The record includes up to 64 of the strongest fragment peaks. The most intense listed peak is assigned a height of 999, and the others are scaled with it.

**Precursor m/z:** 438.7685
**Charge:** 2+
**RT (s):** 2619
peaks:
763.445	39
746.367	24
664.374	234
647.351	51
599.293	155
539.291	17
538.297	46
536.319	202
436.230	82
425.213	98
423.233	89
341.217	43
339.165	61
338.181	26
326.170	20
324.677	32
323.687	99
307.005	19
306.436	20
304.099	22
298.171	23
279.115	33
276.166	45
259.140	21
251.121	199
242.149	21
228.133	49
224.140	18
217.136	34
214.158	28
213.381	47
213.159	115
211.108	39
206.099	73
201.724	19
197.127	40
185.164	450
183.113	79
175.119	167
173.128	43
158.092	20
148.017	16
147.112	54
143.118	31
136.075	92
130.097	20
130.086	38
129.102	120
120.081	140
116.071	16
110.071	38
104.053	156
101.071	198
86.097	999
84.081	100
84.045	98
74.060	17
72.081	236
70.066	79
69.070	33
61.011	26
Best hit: IVQLFTR
Estimated probability: 0.99
Chemical formula: C41H69N11O10; Monoisotopic mass: 875.5229 Da; Precursor mass error: -0.5 ppm; Matched intensity: 61%; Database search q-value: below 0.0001; Measured neutral mass: 875.522 Da; Stretches of unproven order: none
Identified fragments:
- 175.12: y1 +R
- 276.17: y2 +T
- 423.23: y3 +F
- 536.32: y4 +L
- 664.37: y5 +Q
- 763.45: y6 +V
- 213.16: b2 +IV
- 341.22: b3 +Q
- 158.09: y1-NH3
- 259.14: y2-NH3
- 647.35: y5-NH3
- 323.69: y5-H2O(2+)
- 185.16: a2
- 228.13: internal VQ
- 242.15: internal QL
- 72.08: V immonium
- 74.06: T immonium
- 84.05: Q-NH3 immonium
- 86.10: L/I immonium
- 101.07: Q immonium
- 120.08: F immonium

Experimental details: The biological material was derived from Maribacter sp. MAR_2009_72. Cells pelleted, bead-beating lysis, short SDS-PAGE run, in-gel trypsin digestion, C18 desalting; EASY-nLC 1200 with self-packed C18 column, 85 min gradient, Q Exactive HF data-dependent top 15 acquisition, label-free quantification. Conditions of this sample: strain: MAR_2009_72 (DSM 29384); material: cells; medium: HaHa_100V with 0.3 g/L casamino acids; treatment: galactose; dose: 2 g/L; time: harvest at OD600 0.25. The peptides come from proteins digested with trypsin. Acquired on Q Exactive HF with HCD.